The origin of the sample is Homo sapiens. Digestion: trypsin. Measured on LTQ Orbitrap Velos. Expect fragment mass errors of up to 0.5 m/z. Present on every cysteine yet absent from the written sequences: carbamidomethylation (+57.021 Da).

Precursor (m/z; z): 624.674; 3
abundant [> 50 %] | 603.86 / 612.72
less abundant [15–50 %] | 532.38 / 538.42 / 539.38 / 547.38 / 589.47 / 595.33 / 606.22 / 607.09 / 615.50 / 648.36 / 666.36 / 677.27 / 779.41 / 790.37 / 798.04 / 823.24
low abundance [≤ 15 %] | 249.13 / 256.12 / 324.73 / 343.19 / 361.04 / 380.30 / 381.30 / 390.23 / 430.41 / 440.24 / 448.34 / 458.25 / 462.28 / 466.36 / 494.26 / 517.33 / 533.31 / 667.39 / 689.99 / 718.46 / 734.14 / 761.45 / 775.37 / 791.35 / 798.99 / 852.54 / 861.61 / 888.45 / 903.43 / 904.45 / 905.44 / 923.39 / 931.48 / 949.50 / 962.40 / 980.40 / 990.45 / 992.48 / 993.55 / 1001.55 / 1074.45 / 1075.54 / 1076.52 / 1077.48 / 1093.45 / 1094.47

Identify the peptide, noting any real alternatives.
{"EDFK[+4.0251]NWVGILATNTQK[+4.0251]": "confident, 99%"}

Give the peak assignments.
{"y3": 380.30, "y7(2+)": 390.23, "b7(2+)": 462.28, "y4": 494.26, "b9-18(2+)": 538.42, "b9(2+)": 547.38, "y5": 595.33, "b10(2+)": 603.86, "y6-18": 648.36, "y6": 666.36, "y6 13C": 667.39, "b12(2+)": 689.99, "y7-18": 761.45, "y7": 779.41, "b15(2+)": 861.61, "b7-18": 905.44, "b7": 923.39, "y9": 949.50, "b8-18": 962.40, "b8": 980.40, "b9-18": 1075.54, "b9": 1093.45, "b9 13C": 1094.47}

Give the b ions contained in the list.
b7, b8, b9, b10, b12 and b15.

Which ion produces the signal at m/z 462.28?
The signal at m/z 462.28 corresponds to b7(2+), namely the first 7 residues (EDFKNWV), charge 2+.

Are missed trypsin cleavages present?
None.